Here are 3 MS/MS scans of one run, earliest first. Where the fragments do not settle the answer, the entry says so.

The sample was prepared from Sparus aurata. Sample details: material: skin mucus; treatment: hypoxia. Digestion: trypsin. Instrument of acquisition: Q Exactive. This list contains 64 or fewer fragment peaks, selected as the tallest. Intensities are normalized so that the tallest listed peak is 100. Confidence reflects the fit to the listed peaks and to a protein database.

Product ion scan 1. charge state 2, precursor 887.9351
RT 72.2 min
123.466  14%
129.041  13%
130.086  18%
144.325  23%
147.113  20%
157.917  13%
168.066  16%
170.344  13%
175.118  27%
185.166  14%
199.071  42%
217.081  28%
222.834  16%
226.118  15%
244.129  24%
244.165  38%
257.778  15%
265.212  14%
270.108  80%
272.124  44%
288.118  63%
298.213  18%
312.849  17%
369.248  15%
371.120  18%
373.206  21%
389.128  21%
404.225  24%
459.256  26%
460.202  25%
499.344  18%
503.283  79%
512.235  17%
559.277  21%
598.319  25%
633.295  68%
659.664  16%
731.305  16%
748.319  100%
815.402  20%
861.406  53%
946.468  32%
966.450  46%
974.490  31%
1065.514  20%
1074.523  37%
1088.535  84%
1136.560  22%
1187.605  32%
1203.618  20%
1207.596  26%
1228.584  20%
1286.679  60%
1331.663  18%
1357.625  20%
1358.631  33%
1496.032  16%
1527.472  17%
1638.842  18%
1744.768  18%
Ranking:
  DTAIERNLIDNDTQR with an M+1 precursor: 0.80
  DTAIERN(deam)LIDNDTQR: 0.05
Deamidation and a 13C precursor both add about 1 Da.
Source protein: Desmoplakin b (LOC115591463, A0A671W225)
Taxon: Sparus aurata
Peak assignments (first sequence): {"175.118": "y1", "199.071": "b2-H2O", "217.081": "b2", "270.108": "b3-H2O", "288.118": "b3", "404.225": "y3", "512.235": "b5-H2O", "633.295": "y5", "731.305": "y6-NH3", "748.319": "y6", "861.406": "y7", "974.490": "y8", "1088.535": "y9"}

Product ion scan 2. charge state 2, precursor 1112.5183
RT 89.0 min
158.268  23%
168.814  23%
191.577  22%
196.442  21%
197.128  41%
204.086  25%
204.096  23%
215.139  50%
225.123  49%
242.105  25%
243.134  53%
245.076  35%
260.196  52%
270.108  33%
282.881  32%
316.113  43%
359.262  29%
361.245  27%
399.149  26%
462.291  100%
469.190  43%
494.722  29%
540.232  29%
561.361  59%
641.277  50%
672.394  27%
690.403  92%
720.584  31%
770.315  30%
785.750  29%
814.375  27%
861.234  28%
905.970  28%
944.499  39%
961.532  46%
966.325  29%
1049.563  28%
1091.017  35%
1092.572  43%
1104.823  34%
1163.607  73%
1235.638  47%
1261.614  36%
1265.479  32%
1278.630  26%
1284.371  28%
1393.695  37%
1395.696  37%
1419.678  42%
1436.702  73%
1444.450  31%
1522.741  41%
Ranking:
  ELEDATESADAMNR(cit)EVTTLK: 0.99
Formula: C90H150N24O39S
Bonds covered: 11 of 19
Source protein: Myosin-9 (MYH9, A0A671YF00)
Taxon: Sparus aurata
Peak assignments: {"215.139": "a2", "225.123": "b2-H2O", "243.134": "b2", "245.076": "ED internal", "260.196": "y2", "316.113": "EDA internal", "361.245": "y3", "462.291": "y4", "469.190": "b4-H2O", "540.232": "b5-H2O", "561.361": "y5", "641.277": "b6-H2O", "672.394": "y6-H2O", "690.403": "y6", "770.315": "b7-H2O", "944.499": "y8-NH3", "961.532": "y8", "1092.572": "y9", "1163.607": "y10", "1261.614": "y11-NH3", "1278.630": "y11", "1419.678": "y13-NH3", "1436.702": "y13"}

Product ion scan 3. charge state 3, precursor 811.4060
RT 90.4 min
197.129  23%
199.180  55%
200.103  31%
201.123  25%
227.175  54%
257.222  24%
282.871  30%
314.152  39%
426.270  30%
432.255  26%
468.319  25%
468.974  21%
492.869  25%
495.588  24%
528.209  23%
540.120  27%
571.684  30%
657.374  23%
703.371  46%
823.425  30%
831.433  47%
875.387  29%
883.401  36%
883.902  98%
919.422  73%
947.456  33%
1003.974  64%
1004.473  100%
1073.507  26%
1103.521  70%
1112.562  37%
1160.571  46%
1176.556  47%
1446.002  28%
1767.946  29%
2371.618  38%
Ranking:
  LLAQGLAPGLEGSEQDQEAAAVSR plus a sodium ion in place of a proton (+21.982 Da), site not determined: 0.40
  something unlisted: 0.60
Peak assignments: {"199.180": "a2", "227.175": "b2", "426.270": "b4", "432.255": "y4", "703.371": "y7", "831.433": "y8", "883.401": "y17^2+", "1003.974": "y20^2+", "1004.473": "y20^2+ M+1", "1103.521": "y22^2+"}